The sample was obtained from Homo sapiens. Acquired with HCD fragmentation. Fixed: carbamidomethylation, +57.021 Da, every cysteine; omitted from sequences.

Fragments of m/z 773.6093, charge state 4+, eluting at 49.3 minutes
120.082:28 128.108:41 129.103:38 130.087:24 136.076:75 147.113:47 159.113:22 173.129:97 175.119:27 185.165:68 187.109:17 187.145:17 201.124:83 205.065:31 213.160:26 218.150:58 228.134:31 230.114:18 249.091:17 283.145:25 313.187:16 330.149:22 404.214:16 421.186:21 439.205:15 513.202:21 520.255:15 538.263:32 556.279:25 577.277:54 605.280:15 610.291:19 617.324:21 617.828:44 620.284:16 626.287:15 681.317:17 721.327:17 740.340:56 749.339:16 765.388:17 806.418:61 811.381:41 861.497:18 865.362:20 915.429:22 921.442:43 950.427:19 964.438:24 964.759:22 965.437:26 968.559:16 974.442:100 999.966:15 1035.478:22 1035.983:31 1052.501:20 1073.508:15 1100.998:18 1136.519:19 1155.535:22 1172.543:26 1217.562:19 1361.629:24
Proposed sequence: VTM[Oxidation]GSGSLAAMAVFEDKFRPDMEEEEAK, very likely, 90%
Modified residues: oxidation on M3 | Molecular formula: C131H207N33O47S3 | Error: +3.1 ppm | Intensity explained: 31% | From protein: Proteasome subunit beta type-7 (PSMB7, Q99436)
Ions assigned: 120.082: imm F; 129.103: y1-H2O; 130.087: y1-NH3; 147.113: y1; 173.129: a2; 201.124: b2; 218.150: y2; 330.149: b3-H2O; 605.280: y5; 865.362: y7; 915.429: y25^3; 950.427: y15^2; 964.438: y26^3; 999.966: y16^2; 1035.478: y17^2; 1035.983: y17^2 iso1; 1100.998: y18^2; 1136.519: y19^2